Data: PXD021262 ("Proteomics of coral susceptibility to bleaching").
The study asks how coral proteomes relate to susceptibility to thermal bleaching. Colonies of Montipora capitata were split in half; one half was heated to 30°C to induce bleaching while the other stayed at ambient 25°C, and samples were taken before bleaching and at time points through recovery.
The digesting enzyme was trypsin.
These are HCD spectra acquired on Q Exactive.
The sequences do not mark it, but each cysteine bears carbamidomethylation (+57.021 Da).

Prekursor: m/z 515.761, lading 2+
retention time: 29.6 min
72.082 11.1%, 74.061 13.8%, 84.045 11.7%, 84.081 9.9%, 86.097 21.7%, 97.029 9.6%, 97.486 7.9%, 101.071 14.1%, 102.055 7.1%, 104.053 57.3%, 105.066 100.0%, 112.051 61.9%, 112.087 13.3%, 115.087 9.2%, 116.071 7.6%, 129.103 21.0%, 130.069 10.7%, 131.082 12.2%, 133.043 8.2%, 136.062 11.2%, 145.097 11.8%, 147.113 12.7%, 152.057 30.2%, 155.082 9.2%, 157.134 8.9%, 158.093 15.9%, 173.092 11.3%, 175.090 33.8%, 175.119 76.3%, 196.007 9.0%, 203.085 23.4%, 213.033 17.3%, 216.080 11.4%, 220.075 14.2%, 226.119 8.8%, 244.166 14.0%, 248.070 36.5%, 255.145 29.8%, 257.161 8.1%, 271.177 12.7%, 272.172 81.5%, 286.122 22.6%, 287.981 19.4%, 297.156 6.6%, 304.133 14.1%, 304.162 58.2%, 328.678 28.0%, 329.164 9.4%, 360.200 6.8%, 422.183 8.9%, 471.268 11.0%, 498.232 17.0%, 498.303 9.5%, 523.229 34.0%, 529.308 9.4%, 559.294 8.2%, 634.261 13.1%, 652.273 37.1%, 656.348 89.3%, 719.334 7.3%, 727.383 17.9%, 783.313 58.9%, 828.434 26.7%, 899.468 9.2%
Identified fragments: [(175.119, "y1 +R"), (360.200, "y3 +GQ"), (559.294, "y5 +AQ"), (656.348, "y6 +P"), (328.678, "y6++"), (727.383, "y7 +A"), (828.434, "y8 +T"), (899.468, "y9 +A"), (203.085, "b2 +MA"), (304.133, "b3 +T"), (158.093, "y1-NH3"), (286.122, "b3-H2O"), (175.090, "a2"), (297.156, "internal-PAQ"), (74.061, "Imm-T"), (84.045, "Imm-Q-NH3"), (101.071, "Imm-Q"), (104.053, "Imm-M"), (112.087, "Imm-R-NH3")]
ID: MATAPAQGQR
Confidence: 0.99
Modified residues: none | Calculated mass: 1029.5026 Da | Explained intensity: 34% | Bond coverage: 7 of 9 | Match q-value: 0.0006 | Order not shown by the fragments: A6-Q7, G8-Q9